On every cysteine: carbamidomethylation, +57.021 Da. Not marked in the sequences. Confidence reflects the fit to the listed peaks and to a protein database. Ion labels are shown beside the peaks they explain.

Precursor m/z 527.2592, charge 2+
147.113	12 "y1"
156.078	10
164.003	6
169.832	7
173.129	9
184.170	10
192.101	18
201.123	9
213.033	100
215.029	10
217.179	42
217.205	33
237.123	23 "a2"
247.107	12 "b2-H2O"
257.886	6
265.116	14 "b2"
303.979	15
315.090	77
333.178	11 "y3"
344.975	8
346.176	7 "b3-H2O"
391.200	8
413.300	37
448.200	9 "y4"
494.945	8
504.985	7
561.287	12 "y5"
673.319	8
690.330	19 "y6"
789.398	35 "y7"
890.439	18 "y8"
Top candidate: YTVEIDGEK
Confidence: almost certain
Mods: none | Formula: C46H72N10O18 | Monoisotopic mass: 1052.5026 Da | Matched intensity: 29% | Bonds covered: 7 of 8 | Organism: Danio rerio | Measured neutral mass: 1052.504 Da | Order not shown by the fragments: G7-E8

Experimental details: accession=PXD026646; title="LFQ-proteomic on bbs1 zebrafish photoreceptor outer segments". Species sampled: Danio rerio. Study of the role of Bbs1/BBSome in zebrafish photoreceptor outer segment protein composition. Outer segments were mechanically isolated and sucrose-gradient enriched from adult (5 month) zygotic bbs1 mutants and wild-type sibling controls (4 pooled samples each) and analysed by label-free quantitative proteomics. Conditions of this sample: material: photoreceptor outer segments (retina); genotype: wild type sibling; time: adult, 5 months; extract: sucrose gradient enriched outer segments. Digestion of the proteins employed trypsin. Instrument: Q Exactive HF, HCD.